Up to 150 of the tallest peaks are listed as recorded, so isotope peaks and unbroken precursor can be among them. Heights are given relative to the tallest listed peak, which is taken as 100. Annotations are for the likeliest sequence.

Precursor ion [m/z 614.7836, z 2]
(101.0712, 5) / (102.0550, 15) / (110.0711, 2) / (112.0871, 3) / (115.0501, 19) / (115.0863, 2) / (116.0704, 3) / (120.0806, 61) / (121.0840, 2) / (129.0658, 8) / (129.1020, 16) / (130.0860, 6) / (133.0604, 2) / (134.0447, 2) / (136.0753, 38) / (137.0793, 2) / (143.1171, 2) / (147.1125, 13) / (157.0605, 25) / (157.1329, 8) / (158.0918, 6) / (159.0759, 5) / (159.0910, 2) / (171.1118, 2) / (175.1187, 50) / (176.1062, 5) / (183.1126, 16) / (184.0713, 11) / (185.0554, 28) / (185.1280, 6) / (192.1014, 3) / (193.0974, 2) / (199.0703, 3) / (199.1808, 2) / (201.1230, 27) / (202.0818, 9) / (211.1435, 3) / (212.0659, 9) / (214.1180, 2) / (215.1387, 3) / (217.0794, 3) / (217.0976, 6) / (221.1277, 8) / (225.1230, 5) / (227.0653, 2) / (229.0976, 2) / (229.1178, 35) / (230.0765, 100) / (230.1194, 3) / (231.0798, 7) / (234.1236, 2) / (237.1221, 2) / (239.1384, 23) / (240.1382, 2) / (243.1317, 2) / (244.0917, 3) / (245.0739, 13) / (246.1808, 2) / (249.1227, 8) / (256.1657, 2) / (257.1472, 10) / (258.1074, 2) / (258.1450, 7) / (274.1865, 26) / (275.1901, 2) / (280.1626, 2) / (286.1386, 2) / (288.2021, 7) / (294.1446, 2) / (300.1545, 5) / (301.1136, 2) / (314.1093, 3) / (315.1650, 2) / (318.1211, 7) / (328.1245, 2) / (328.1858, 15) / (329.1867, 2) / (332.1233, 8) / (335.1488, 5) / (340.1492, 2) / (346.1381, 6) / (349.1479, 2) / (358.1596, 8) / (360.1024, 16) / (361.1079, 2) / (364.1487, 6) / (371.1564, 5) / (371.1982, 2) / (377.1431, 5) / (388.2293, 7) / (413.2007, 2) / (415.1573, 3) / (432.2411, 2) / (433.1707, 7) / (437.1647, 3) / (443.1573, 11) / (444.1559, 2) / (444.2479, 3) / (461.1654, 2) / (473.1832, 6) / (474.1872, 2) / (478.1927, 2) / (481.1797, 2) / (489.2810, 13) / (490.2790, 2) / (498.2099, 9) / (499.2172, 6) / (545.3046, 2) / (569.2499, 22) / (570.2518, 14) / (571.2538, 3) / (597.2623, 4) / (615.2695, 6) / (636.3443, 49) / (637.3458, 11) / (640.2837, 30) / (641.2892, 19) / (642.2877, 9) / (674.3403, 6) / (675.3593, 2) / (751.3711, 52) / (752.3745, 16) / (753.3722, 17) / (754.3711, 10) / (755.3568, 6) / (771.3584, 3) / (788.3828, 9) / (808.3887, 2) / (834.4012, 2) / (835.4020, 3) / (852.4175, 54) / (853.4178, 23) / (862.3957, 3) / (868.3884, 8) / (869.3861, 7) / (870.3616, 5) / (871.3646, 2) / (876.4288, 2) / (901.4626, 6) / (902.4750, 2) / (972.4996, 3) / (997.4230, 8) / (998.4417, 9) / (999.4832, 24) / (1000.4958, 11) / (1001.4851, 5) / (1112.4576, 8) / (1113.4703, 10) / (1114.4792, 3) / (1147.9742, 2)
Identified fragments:
mz,ion
112.0871,imm(R-NH3)
120.0806,imm(F)
121.0840,imm(F) isotope
158.0918,y1-NH3+
175.1187,y1+
202.0818,a2+
212.0659,b2-H2O+
230.0765,b2+
231.0798,b2+ isotope
274.1865,y2+
275.1901,y2+ isotope
315.1650,internal-TNV
346.1381,internal-N[+0.9840]FT-H2O
349.1479,a3+
364.1487,internal-N[+0.9840]FT
371.1982,y3-NH3+
377.1431,b3+
388.2293,y3+
461.1654,b4-NH3+
478.1927,b4+
489.2810,y4+
636.3443,y5+
637.3458,y5+ isotope
751.3711,y6+
752.3745,y6+ isotope
834.4012,y7-H2O+
852.4175,y7+
853.4178,y7+ isotope
999.4832,y8+
Proposed peptide: NN[+0.9840]FTDFTNVR
ID confidence: 0.80
Close rivals: N[+0.9840]NFTDFTNVR (0.20)
The fragments leave the site open.
Species: Homo sapiens
Measured neutral mass: 1227.553 Da

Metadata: The sample under study is from Homo sapiens. The sample: run type: fraction series; material: post-mortem brain tissue; clinical group: dementia; fraction: ERLIC fraction 11. Proteolysis: trypsin. Fragmentation by HCD.